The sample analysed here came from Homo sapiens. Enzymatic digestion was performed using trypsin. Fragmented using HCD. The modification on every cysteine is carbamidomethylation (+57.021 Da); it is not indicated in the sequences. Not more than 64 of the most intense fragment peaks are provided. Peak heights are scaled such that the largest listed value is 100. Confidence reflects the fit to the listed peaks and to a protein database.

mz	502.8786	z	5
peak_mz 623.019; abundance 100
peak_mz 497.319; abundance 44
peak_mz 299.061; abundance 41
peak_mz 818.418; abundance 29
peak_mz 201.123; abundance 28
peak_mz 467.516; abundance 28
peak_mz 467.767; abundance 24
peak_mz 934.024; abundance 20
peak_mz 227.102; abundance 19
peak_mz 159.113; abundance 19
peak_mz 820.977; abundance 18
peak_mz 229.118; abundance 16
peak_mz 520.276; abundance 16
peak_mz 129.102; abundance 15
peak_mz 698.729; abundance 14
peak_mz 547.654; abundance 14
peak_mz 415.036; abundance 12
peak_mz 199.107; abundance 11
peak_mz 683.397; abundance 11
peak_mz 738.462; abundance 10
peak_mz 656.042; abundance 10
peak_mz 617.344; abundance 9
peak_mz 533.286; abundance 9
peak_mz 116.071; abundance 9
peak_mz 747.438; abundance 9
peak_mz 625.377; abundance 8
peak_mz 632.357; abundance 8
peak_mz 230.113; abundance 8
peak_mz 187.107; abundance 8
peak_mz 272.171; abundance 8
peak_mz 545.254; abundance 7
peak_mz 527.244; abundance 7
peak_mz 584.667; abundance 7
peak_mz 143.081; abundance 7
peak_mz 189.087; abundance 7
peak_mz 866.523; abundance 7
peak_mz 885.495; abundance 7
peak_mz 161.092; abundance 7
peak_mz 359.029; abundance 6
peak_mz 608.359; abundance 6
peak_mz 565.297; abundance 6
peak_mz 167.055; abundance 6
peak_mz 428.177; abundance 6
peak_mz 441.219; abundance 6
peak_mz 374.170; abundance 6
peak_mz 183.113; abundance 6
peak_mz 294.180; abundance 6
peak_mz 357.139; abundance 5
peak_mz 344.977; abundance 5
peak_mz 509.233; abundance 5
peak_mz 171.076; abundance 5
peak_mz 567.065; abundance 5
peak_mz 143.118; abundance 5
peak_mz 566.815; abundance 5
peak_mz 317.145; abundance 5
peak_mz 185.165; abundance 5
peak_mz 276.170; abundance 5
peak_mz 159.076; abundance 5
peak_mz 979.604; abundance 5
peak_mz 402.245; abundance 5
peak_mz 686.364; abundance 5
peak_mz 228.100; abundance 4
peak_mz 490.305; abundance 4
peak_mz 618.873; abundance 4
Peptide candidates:
1. VESTGAVPEFKEEKLQLQPKPR (confidence 0.99)
Molecular formula: C112H184N30O35
Precursor mass error: +1.0 ppm
Intensity explained: 56%
Cleavages seen: 15 of 21
Protein match: Hydroxysteroid dehydrogenase-like protein 2 (HSDL2, Q6YN16)
Position in protein: 285-306
Order not fixed by the main ion series: V1-E2, S3-T4, G5-A6, E13-K14, P19-K20, P21-R22
Assigned peaks: 159.076 [int(TG)] | 161.092 [int(ST-CO)] | 171.076 [int(ST-H2O)] | 189.087 [int(ST)] | 199.107 [int(PE-CO)] | 201.123 [a2] | 227.102 [int(PE)] | 229.118 [b2] | 230.113 [int(TGA)] | 272.171 [y2] | 276.170 [int(FK)] | 317.145 [int(STGA)] | 374.170 [int(PEF)] | 490.305 [y8^2+] | 497.319 [y4] | 527.244 [b6-H2O] | 545.254 [b6] | 547.654 [y13^3+] | 618.873 [y10^2+] | 623.019 [y15^3+] | 625.377 [y5] | 656.042 [y16^3+] | 683.397 [y11^2+] | 698.729 [y18^3+] | 738.462 [y6] | 747.438 [y12^2+] | 820.977 [y13^2+] | 866.523 [y7] | 885.495 [y14^2+] | 934.024 [y15^2+] | 979.604 [y8]